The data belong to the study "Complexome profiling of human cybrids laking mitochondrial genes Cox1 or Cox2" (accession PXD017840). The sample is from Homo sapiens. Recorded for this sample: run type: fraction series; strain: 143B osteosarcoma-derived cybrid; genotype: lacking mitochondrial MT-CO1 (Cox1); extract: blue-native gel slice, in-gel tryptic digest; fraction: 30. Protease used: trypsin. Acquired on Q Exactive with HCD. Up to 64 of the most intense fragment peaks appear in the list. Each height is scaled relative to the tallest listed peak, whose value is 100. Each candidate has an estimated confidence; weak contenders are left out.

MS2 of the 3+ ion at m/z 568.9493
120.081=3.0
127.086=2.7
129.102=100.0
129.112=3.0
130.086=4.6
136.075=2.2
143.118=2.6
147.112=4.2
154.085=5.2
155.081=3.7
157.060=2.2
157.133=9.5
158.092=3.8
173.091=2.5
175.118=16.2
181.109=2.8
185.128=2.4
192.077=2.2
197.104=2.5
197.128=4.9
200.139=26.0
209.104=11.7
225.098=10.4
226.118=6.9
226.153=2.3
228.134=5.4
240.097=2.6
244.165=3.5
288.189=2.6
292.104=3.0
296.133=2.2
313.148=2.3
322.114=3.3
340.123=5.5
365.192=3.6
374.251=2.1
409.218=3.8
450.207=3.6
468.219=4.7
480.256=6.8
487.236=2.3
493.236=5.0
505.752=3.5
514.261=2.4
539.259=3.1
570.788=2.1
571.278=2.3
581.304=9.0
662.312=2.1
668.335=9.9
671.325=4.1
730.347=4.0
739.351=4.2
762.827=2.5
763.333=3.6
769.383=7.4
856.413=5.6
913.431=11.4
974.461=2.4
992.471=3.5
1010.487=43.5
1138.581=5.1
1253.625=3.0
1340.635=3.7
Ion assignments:
175.118 y(1)
409.218 y(3)
480.256 y(4)
581.304 y(5)
668.335 y(6)
769.383 y(7)
856.413 y(8)
913.431 y(9)
1010.487 y(10)
505.752 y(10)++
1138.581 y(11)
1340.635 y(13)
739.351 y(14)++
493.236 y(14)+++
228.134 b(2)
365.192 b(3)
158.092 y(1)-NH3
992.471 y(10)-H2O
662.312 y(13)-NH3++
730.347 y(14)-H2O++
129.102 a(1)
200.139 a(2)
127.086 internal PG-CO
155.081 internal PG
173.091 internal TA
181.109 internal AH-CO
197.104 internal HS-CO
209.104 internal AH
225.098 internal HS
226.153 internal KP
296.133 internal AHS
322.114 internal HSD-H2O
340.123 internal HSD
468.219 internal HSDK
120.081 imm(F)
129.112 imm(R)
Matches:
* [Carbamidomethyl]-VAHSDKPGSTSTASFR (prob. 70%)
Neutral mass: 1703.826 Da